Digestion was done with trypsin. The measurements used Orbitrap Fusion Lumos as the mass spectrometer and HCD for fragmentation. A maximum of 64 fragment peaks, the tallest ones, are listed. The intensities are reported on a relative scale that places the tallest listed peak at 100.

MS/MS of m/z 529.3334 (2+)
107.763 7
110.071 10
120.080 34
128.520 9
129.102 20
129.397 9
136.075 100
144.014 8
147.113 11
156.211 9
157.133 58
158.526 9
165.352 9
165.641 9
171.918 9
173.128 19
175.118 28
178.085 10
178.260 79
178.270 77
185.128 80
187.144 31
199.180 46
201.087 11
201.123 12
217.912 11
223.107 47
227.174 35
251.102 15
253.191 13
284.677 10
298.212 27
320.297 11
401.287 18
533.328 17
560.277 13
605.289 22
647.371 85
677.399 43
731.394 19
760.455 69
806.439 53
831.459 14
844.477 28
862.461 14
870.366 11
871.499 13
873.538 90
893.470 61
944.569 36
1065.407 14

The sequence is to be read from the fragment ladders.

The neutral mass calculated from the precursor m/z 529.3334 and charge 2+ is 1056.652 Da.

y series (read from the C-terminus; start 19.018, water plus a proton):
y1 147.113: +128.095 = K
y 533.328: +386.215 = residues left unassigned
y 647.371: +114.043 = N
y 760.455: +113.084 = L/I
y 944.569: +184.114 = perhaps A + L/I (order unknown)
Taking the last y ion from MH+ leaves 113.09 = L/I

Series: b; read from: N-terminus; start: a proton (1.007):
b2 227.174: +226.167 = perhaps L/I + L/I
b3 298.212: +71.038 = A

Between the cleavages of b 227.174 and y 944.569, by the precursor mass: 113.08 = L/I

Combined: LLALN{386.215}K. These steps give only the mass of each gap. L = Leu or Ile.

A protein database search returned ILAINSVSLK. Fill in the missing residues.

The gap of 386.215 is SVSL, calculated 386.217.
Its calculated mass is 1056.654 Da, and the precursor gives 1056.652.

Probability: 99%
Interpreted peaks:
129.102	y1-H2O
147.113	y1
199.180	a2
227.174	b2
298.212	b3
533.328	y5
647.371	y6
760.455	y7
944.569	y9